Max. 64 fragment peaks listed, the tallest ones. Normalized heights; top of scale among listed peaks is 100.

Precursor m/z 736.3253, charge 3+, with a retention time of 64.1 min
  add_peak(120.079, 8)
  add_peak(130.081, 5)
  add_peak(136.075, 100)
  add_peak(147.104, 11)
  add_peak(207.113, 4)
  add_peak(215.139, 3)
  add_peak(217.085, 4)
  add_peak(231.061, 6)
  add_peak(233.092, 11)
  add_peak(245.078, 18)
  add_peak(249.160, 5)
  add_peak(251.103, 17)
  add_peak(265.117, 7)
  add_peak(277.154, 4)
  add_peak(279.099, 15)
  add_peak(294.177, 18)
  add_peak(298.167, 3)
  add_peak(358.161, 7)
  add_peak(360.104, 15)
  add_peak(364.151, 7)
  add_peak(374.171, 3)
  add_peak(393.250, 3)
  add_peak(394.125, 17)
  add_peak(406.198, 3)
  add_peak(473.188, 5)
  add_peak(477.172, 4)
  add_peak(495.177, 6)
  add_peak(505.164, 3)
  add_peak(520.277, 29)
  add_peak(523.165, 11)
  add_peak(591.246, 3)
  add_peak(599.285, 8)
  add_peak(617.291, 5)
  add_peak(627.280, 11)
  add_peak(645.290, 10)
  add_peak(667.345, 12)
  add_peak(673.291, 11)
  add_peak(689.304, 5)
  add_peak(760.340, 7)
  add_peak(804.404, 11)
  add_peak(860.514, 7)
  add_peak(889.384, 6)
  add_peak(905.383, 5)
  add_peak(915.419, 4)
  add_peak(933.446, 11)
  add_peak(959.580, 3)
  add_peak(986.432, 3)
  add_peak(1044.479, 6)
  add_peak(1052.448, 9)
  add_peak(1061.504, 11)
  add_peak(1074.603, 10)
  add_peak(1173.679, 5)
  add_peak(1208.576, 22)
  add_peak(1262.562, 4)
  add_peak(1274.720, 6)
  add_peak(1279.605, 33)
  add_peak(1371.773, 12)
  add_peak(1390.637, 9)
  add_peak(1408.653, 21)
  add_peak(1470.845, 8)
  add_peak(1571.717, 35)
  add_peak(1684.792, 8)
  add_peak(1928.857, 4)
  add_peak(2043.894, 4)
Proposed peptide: YDDEIYEAFQEHFPEFK
How sure: almost certain, 99%
Mods: none
Formula: C104H135N21O33
Monoisotopic mass: 2205.9531 Da
Precursor mass error: +0.4 ppm
Cleavages seen: 14 of 16
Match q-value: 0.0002
Peak annotations:
- y2, 294.177
- y4, 520.277
- y5, 667.345
- y6, 804.404
- y7, 933.446
- y8, 1061.504
- y9, 1208.576
- y10, 1279.605
- y11, 1408.653
- y12, 1571.717
- y13, 1684.792
- y15, 1928.857
- y16, 2043.894
- b2, 279.099
- b3, 394.125
- b4, 523.165
- y2-NH3, 277.154
- y3-NH3, 406.198
- y8-NH3, 1044.479
- y11-H2O, 1390.637
- a2, 251.103
- internal DD, 231.061
- internal DE, 245.078
- internal DEI, 358.161
- internal DDE, 360.104
- internal YEA, 364.151
- internal FPE, 374.171
- internal DDEI, 473.188
- imm. F, 120.079
- imm. Y, 136.075

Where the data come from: The proteins were cleaved with trypsin.